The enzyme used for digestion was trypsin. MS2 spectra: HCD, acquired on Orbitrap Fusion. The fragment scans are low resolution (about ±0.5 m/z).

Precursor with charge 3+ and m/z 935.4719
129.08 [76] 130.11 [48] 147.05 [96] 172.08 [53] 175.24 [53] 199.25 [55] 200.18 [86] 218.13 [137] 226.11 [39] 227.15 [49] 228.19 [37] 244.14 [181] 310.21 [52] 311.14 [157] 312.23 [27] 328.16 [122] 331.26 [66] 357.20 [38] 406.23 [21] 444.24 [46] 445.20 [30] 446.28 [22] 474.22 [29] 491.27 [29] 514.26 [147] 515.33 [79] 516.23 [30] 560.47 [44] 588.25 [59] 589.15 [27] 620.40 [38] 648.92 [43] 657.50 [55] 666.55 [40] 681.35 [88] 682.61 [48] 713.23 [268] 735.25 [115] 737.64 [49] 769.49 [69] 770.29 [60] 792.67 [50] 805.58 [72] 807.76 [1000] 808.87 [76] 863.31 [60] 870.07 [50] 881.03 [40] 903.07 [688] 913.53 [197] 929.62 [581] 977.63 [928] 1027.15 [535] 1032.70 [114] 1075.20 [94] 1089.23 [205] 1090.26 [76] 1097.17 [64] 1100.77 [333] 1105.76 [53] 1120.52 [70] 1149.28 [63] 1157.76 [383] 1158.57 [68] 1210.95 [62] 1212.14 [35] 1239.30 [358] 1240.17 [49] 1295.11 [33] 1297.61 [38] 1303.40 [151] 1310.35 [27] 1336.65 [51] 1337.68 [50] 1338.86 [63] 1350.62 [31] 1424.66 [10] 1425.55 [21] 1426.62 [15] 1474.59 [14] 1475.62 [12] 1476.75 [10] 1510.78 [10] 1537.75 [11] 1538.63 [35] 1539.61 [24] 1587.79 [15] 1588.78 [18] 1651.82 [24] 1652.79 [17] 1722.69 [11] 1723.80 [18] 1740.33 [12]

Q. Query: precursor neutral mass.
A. It is 2803.394 Da, since (m/z − 1.00728) × 3 gives that value.

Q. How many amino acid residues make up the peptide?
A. It has 25 residues.

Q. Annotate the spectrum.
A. 175.24 (y_1 +R), 620.40 (y_11(2+)), 805.58 (y_14(2+) +QLE), 870.07 (y_15(2+) +E), 913.53 (y_16(2+) +S), 977.63 (y_18(2+) +GA), 1027.15 (y_19(2+) +V), 1100.77 (y_20(2+) +F), 1157.76 (y_21(2+) +N), 1239.30 (y_22(2+) +Y), 1303.40 (y_23(2+) +Q), 1338.86 (y_24(2+) +A), 200.18 (b_2 +QA), 328.16 (b_3 +Q), 491.27 (b_4 +Y), 1723.80 (b_16), 357.20 (y_3-H2O), 310.21 (b_3-H2O), 311.14 (b_3-NH3), 474.22 (b_4-NH3), 588.25 (b_5-NH3), 172.08 (a_2), 735.25 (b_6-NH3 or b_20(3+)), 929.62 (parent-H2O(3+)), 589.15 (b_5-NH3 13C)

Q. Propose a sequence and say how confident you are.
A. QAQYNFVGASEQLESAHRSVVQTVR
Conf.: almost certain
Lower-ranked matches: none

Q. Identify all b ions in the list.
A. b2, b3, b4 and b16.

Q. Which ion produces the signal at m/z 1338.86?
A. The peak at m/z 1338.86 is assigned to y_24(2+), which represents the last 24 residues (AQYNFVGASEQLESAHRSVVQTVR), charge 2+.